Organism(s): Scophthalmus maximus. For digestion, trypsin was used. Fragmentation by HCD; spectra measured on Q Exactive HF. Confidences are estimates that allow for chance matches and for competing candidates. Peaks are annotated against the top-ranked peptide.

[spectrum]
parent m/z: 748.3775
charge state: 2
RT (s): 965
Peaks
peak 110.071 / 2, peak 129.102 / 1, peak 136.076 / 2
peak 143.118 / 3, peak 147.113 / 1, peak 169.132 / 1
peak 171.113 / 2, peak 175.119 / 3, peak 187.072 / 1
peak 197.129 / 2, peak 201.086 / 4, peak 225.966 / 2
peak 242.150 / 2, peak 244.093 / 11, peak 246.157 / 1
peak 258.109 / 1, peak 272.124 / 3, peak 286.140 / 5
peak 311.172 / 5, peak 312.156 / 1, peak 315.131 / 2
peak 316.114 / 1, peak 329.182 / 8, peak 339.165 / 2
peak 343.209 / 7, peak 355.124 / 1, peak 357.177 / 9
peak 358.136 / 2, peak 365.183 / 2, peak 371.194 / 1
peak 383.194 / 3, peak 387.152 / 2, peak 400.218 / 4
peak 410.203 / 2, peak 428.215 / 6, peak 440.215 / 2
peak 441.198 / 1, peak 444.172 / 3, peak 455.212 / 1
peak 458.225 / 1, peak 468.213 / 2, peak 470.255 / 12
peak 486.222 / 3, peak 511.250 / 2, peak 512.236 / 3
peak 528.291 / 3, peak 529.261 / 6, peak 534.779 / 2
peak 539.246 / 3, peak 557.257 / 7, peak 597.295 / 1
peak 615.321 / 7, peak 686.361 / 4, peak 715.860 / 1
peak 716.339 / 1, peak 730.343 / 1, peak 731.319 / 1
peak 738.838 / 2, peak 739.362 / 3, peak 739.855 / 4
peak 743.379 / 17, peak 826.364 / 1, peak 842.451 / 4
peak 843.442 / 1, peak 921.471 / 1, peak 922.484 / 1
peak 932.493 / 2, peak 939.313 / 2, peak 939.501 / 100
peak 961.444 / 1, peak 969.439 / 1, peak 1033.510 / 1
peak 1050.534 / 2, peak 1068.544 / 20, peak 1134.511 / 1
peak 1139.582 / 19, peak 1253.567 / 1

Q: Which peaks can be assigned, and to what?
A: 939.501 -> y10 | 1068.544 -> y11 | 1139.582 -> y12 | 743.379 -> y8 | 470.255 -> y10^2 | 244.093 -> b3 | 357.177 -> b4 | 329.182 -> a4 | 615.321 -> y6 | 557.257 -> b6 | 343.209 -> y3 | 428.215 -> b5 | 529.261 -> a6 | 286.140 -> internal-DGL | 400.218 -> a5 | 201.086 -> internal-AE | 842.451 -> y9 | 686.361 -> y7 | 143.118 -> internal-GL-CO | 175.119 -> y1 | 528.291 -> y5 | 539.246 -> b6-H2O | 383.194 -> internal-EPVG | 242.150 -> internal-GLA | 339.165 -> b4-H2O | 171.113 -> internal-GL | 534.779 -> y11^2 | 410.203 -> b5-H2O | 197.129 -> internal-PV | 1050.534 -> y11-H2O | 371.194 -> internal-GLAE | 246.157 -> y2 | 169.132 -> internal-PV-CO | 187.072 -> b2 | 922.484 -> y10-NH3

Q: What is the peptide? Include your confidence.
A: ADGLAEPVGASGQPAR
Conf.: secure, 99%

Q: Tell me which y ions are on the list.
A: y1, y2, y3, y5, y6, y7, y8, y9, y10, y11 and y12.